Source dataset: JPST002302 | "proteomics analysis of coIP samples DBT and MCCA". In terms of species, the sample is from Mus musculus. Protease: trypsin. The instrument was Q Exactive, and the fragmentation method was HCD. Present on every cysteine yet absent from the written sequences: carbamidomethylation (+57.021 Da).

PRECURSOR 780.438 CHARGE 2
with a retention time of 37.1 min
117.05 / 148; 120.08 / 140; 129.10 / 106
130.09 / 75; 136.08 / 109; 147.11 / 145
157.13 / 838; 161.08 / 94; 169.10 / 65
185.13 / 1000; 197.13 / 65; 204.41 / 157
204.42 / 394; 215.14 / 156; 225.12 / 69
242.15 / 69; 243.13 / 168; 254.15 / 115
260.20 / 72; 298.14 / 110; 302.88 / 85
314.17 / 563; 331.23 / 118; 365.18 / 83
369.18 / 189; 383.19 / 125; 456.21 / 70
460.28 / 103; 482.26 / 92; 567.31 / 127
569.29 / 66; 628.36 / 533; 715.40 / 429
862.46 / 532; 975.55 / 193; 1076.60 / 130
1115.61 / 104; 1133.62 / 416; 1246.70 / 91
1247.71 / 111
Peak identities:
| m/z | ion |
|---|---|
| 120.08 | F immonium |
| 129.10 | y1-H2O |
| 130.09 | y1-NH3 |
| 147.11 | y1 |
| 157.13 | a2 |
| 169.10 | int. PA |
| 185.13 | b2 |
| 197.13 | int. TL-H2O |
| 215.14 | int. TL |
| 243.13 | int. LQ(deam) |
| 260.20 | y2 |
| 298.14 | int. PAE |
| 314.17 | b3 |
| 331.23 | y3 |
| 369.18 | int. PAEA |
| 460.28 | y4 |
| 482.26 | int. PAEAL |
| 567.31 | y11++ |
| 628.36 | y6 |
| 715.40 | y7 |
| 862.46 | y8 |
| 975.55 | y9 |
| 1076.60 | y10 |
| 1115.61 | y11-H2O |
| 1133.62 | y11 |
| 1246.70 | y12 |
| 1247.71 | y12 M+1 |
Putative peptide: ALQ(deam)LGTLFSPAEALK
Estimated confidence: 0.99
Molecular formula: C72H118N16O22
Intensity explained: 81%
Taxon: Mus musculus
Neutral mass: 1558.861 Da
Order not shown by the fragments: A1-L2, P10-A11